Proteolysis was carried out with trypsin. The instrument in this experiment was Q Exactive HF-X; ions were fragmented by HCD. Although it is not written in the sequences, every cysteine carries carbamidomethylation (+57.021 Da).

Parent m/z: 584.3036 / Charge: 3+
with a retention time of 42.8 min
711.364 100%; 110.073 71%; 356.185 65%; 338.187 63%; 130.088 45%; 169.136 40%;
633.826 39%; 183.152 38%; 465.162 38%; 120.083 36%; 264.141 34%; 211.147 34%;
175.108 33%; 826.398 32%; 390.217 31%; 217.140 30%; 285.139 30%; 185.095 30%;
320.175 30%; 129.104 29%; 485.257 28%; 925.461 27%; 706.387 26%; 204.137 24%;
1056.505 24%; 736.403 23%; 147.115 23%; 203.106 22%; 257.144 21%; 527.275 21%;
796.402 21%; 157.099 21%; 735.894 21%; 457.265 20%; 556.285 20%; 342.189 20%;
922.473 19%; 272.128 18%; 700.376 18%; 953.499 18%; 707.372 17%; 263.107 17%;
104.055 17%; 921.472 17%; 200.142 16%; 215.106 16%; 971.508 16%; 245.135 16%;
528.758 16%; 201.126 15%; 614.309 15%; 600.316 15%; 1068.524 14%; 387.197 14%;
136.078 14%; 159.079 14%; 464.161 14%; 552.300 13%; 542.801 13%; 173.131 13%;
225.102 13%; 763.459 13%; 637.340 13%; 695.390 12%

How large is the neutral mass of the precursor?
The expression (m/z − 1.00728) × 3 evaluates to 1749.889 Da.

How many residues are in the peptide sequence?
Length: 16 residues.

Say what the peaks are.
- 390.217: y4
- 527.275: y5 +H
- 264.141: y5++
- 614.309: y6 +S
- 711.364: y7 +P
- 356.185: y7++
- 826.398: y8 +D
- 925.461: y9 +V
- 1056.505: y10 +M
- 528.758: y10++
- 633.826: y12++ +PI
- 201.126: b2 +LS
- 338.187: b3 +H
- 485.257: b4 +F
- 320.175: b3-H2O
- 173.131: a2
- 457.265: a4
- 157.099: internal PS-CO
- 159.079: internal GT
- 183.152: internal PI-CO
- 185.095: internal PS
- 211.147: internal PI
- 215.106: internal VD
- 217.140: internal IM-CO
- 225.102: internal SH
- 245.135: internal IM
- 257.144: internal HF-CO
- 285.139: internal HF
- 342.189: internal PIM
- 556.285: internal PIMVD
- 104.055: immonium M
- 110.073: immonium H
- 120.083: immonium F

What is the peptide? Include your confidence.
LSHFPIMVDPSHGTGR 0.99